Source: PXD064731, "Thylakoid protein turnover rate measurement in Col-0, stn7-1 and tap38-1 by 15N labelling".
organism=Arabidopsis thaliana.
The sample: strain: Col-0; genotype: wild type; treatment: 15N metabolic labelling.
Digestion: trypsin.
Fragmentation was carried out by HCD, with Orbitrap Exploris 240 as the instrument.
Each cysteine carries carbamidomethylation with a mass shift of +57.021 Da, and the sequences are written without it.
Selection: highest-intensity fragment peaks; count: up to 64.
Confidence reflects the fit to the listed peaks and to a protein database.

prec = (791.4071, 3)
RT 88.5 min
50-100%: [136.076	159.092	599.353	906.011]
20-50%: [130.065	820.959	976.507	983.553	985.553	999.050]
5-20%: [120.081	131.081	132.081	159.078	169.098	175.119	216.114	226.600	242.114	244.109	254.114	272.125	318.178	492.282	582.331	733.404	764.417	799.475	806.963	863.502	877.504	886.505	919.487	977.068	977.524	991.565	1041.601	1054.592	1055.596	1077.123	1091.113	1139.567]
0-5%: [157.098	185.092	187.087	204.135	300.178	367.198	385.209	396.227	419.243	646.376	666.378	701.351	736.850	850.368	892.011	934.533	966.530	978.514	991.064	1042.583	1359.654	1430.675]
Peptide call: SATVDNLIQAGYYGWSNLMLR (90%)
Elemental formula: C106H162N28O32S; Monoisotopic mass: 2371.1631 Da; Backbone bonds with an ion: 11 of 20; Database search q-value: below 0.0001
Peak assignments:
- 159.092: Imm-W
- 136.076: Imm-Y
- 976.507: y8+
- 733.404: y6+
- 1139.567: y9+
- 919.487: y7+
- 175.119: y1+
- 159.078: b2+
- 131.081: a2+
- 242.114: b3-H2O+
- 646.376: y5+
- 419.243: y3+
- 1359.654: y11+
- 367.198: y6++
- 701.351: b7+
- 1430.675: y12+
Probably co-isolated: NWLRRDLNVVGFGLIGWLAPSSIPAINGK, charge 4, m/z 791.70; its peaks: y2+ 204.135, y3+ 318.178, y6+ 599.353, y9+ 886.505, y10+ 983.553, y11+ 1054.592